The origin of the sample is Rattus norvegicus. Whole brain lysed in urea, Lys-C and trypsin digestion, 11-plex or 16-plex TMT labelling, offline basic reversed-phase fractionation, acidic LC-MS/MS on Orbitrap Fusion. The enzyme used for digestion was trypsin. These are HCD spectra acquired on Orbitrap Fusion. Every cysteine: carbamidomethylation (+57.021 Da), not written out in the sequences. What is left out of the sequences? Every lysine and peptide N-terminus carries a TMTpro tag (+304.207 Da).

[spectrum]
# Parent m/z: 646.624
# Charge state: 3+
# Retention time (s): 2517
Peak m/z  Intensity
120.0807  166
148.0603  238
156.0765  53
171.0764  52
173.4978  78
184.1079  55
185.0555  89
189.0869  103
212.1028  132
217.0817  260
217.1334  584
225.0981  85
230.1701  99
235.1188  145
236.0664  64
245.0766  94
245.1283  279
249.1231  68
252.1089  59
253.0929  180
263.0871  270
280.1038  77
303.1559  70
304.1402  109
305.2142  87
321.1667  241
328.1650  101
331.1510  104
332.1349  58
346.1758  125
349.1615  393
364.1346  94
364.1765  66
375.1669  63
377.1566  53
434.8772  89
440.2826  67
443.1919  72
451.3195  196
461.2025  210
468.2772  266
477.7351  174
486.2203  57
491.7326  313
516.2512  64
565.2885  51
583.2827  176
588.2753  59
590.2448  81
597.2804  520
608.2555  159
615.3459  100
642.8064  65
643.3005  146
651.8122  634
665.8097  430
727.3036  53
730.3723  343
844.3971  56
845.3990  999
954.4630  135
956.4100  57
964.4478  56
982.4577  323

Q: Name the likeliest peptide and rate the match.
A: YFDDHPNHPFTDE - very strong

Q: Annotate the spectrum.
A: 845.3990 [b4], 217.1334 [int PF-CO], 597.2804 [b7(2+)], 665.8097 [b8(2+)], 349.1615 [int HPN], 730.3723 [b3], 982.4577 [b5], 491.7326 [b5(2+)], 245.1283 [int PF], 263.0871 [y2], 468.2772 [b1], 217.0817 [int TD], 148.0603 [y1], 461.2025 [int PFTD], 253.0929 [int DH], 120.0807 [Imm-F], 608.2555 [y5], 235.1188 [int HP], 954.4630 [a5], 212.1028 [int PN], 346.1758 [int PFT], 189.0869 [int TD-CO], 328.1650 [int PFT-H2O], 615.3459 [b2], 364.1346 [y3], 245.0766 [y2-H2O], 305.2142 [intact tag], 225.0981 [int DH-CO], 590.2448 [y5-H2O], 249.1231 [int FT], 440.2826 [a1], 252.1089 [int NH], 588.2753 [b7-H2O(2+)], 956.4100 [y8], 486.2203 [int HPNH], 964.4478 [b5-H2O], 184.1079 [int PN-CO], 727.3036 [y6-H2O]

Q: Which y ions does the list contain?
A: y1, y2, y3, y5 and y8.